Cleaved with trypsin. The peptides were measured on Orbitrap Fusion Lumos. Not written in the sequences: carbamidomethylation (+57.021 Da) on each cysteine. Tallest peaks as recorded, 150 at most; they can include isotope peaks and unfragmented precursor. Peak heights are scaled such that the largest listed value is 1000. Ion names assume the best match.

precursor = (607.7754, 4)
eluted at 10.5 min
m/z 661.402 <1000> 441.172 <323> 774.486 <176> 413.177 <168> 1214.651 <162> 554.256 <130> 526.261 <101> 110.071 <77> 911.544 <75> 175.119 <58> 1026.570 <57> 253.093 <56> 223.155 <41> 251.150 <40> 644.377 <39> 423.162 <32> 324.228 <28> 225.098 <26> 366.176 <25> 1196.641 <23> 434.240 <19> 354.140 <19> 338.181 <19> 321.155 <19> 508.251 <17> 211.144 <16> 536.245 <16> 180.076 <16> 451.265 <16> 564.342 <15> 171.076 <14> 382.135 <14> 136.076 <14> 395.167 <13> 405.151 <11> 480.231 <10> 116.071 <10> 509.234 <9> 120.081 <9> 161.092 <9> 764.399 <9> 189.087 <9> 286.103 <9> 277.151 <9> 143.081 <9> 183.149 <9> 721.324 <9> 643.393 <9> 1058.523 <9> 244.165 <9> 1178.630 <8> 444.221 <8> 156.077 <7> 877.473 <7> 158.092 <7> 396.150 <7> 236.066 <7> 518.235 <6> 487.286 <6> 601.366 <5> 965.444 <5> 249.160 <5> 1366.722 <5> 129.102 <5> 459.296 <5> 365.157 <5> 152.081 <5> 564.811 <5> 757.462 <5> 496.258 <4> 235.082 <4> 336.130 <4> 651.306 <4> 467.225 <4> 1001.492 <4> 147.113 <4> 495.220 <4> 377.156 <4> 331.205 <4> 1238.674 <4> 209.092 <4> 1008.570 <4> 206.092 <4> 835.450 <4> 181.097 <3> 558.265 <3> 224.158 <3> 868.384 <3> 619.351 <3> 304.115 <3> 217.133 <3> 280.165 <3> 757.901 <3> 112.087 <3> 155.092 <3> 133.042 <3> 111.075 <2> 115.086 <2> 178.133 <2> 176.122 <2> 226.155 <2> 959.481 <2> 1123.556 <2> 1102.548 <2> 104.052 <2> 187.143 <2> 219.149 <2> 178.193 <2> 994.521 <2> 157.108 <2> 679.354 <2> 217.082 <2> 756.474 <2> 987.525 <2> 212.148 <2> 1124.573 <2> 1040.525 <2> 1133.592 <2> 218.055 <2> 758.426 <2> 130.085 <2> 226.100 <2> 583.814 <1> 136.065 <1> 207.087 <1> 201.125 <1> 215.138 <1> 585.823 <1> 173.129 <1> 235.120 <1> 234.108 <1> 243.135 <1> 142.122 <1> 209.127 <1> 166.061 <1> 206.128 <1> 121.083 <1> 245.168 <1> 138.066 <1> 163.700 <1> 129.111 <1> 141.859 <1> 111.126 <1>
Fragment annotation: imm(M) 104.052; imm(H) 110.071; imm(H) 13C 111.075; imm(R-NH3) 112.087; imm(F) 120.081; imm(F) 13C 121.083; imm(C(cam)) 133.042; imm(Y) 136.076; y1-H2O 157.108; y1-NH3 158.092; y1 175.119; y1 13C 176.122; y4 444.221; b8²⁺ 480.231; y5 558.265; y6 721.324; y7 868.384; y8 965.444; b9-H2O 1040.525; b9 1058.523
Peptide call: KLHNSYTDVMCNPFYNPGDR (tentative)
Neutral mass: 2427.072 Da